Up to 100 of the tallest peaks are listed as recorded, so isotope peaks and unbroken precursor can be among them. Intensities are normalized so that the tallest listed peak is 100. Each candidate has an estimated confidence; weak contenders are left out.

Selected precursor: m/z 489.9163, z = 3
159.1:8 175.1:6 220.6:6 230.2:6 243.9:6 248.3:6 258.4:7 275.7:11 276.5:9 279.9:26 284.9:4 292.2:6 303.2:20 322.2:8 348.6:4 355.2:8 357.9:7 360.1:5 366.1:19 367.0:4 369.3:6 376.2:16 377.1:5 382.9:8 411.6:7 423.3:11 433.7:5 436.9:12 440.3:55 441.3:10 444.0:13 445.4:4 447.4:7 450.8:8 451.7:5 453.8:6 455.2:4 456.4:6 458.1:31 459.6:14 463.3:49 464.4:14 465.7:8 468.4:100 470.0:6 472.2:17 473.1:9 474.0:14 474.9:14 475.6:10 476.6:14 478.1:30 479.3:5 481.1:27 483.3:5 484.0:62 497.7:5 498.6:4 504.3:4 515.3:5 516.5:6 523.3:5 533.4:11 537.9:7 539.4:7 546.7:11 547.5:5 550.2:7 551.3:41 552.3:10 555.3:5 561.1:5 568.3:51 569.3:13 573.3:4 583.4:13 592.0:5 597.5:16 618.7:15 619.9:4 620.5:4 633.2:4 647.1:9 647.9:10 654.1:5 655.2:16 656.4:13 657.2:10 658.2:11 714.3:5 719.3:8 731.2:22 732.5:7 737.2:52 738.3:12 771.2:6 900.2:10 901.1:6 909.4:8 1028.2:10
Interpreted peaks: 175.1 y1 +R, 303.2 y2 +Q, 440.3 y3 +H, 568.3 y4 +Q, 731.2 y5 +Y, 366.1 y5²⁺, 459.6 y6²⁺ +W, 551.3 b3 +[TMT6plex]-AYS, 737.2 b4 +W, 583.4 b7²⁺ +YQH, 523.3 a3, 484.0 prec-H2O³⁺, 159.1 imm(W), 441.3 y3 M+1, 552.3 b3 M+1, 569.3 y4 M+1, 738.3 b4 M+1
Peptide: [TMT6plex]-AYSWYQHQR, 99%
Modified residues: a TMT 6/10/11-plex tag on the N-terminus; Elemental formula: C65[13C]4H95N18[15N]O17; Calculated monoisotopic mass: 1466.7258 Da; Error: +0.9 ppm; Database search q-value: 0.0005; Observed mass: 1466.727 Da

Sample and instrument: Species sampled: Homo sapiens. Experimental condition: run type: fraction series; material: hiPSC-derived pancreatic endocrine cells and adult pancreatic islets (mixed in TMT pool); extract: basic pH reversed-phase peptide fraction. Digested with trypsin. Instrument: Orbitrap Fusion (fragmentation by CID). Fragment m/z values are accurate only to about 0.5.